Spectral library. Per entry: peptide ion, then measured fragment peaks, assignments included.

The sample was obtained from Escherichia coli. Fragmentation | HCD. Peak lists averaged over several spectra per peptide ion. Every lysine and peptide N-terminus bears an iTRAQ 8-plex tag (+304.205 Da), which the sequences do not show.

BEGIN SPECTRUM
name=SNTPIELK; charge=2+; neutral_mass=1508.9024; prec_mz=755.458
#m/z,Rel. Int.,ion
139.087,206,
141.094,157,
141.103,177,
143.100,287,
145.101,322,
145.110,237,
147.109,322,
149.117,214,
161.111,138,
163.112,182,
165.118,121,
166.102,381,
173.111,385,
188.120,103,
201.184,999,
203.184,304,
205.191,336,
219.194,706,
221.195,196,
223.201,240,
232.165,363,
305.210,293,intact tag
322.234,129,
335.237,260,
374.232,169,
377.271,174,
392.243,324,b1+
404.279,116,
451.316,453,y1+
493.292,172,
506.286,235,b2+
564.401,125,y2+
579.339,112,a3+
589.325,145,b3-H2O+
607.334,366,b3+
817.473,110,b5+
903.575,197,y5+
946.518,131,b6+
1205.705,378,
1207.692,164,
END SPECTRUM
Confidence: 99%

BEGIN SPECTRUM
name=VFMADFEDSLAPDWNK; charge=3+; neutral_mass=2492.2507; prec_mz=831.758
#m/z,Rel. Int.,ion
102.056,216,immonium E
139.087,168,
141.103,288,int(AP-CO)
143.100,199,
145.101,298,
147.109,192,
149.117,149,
159.092,415,immonium W
169.098,222,int(AP)
185.093,224,int(PD-CO)
201.184,521,
205.191,164,
213.088,494,int(PD)
219.194,457,
223.202,147,
277.120,162,int(FE)
305.211,356,intact tag
392.147,175,int(DFE)
404.280,999,b1+
451.318,698,y1+
482.265,354,y5++
522.354,214,
551.350,491,b2+
565.360,409,y2+
663.324,201,
682.391,421,b3+
751.441,421,y3+
753.430,358,b4+
810.393,199,
866.469,198,y4+
868.456,989,b5+
881.431,369,
963.522,982,y5+
994.520,338,
1015.526,331,b6+
1034.562,177,y6+
1144.568,169,b7+
1259.597,217,b8+
1328.618,383,b9-H2O+
1346.629,259,b9+
END SPECTRUM
Confidence: 99%

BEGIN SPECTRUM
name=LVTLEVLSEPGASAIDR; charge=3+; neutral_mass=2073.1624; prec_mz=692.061
#m/z,Rel. Int.,ion
102.056,356,immonium E
110.072,123,
136.077,151,
143.101,116,
145.101,138,
147.109,107,
155.083,137,int(PG)
159.093,131,
166.103,259,
175.120,583,y1+
183.114,106,
201.184,251,
219.194,257,
243.135,97,int(LE)
255.087,118,
257.095,97,
259.095,517,
261.101,100,
305.211,208,intact tag
357.247,155,
376.249,94,
388.139,210,
393.711,199,y8++
418.296,418,b1+
451.318,276,
517.362,285,b2+
538.351,206,
561.304,100,y5+
600.404,211,b3-H2O+
618.414,287,b3+
689.362,242,y7+
731.497,224,b4+
762.436,99,
786.416,999,y8+
833.460,111,
834.470,160,
860.543,757,b5+
947.558,101,
959.614,249,b6+
1002.492,234,y10+
END SPECTRUM
Confidence: 99%

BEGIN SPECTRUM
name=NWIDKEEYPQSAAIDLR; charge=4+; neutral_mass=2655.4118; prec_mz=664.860
#m/z,Rel. Int.,ion
102.056,122,immonium E
110.072,287,
130.066,193,
136.076,404,immonium Y
139.087,133,
141.103,137,
143.100,207,
145.101,250,
145.110,120,
147.109,217,
149.117,148,
159.092,316,immonium W
161.111,128,
163.098,214,
163.112,141,
165.118,131,
166.102,405,
175.120,375,y1+
201.184,604,
203.184,173,
205.191,203,
219.194,566,
221.195,150,
223.202,175,
226.119,190,
259.094,160,
288.204,999,y2+
305.210,270,intact tag
323.222,174,
404.280,128,
419.254,289,b1+
440.280,430,
451.317,439,
587.352,121,y5+
605.337,248,b2+
697.898,110,b6++
745.424,257,y7+
762.418,286,b7++
843.953,120,b8++
970.532,226,y9+
END SPECTRUM
Confidence: 99%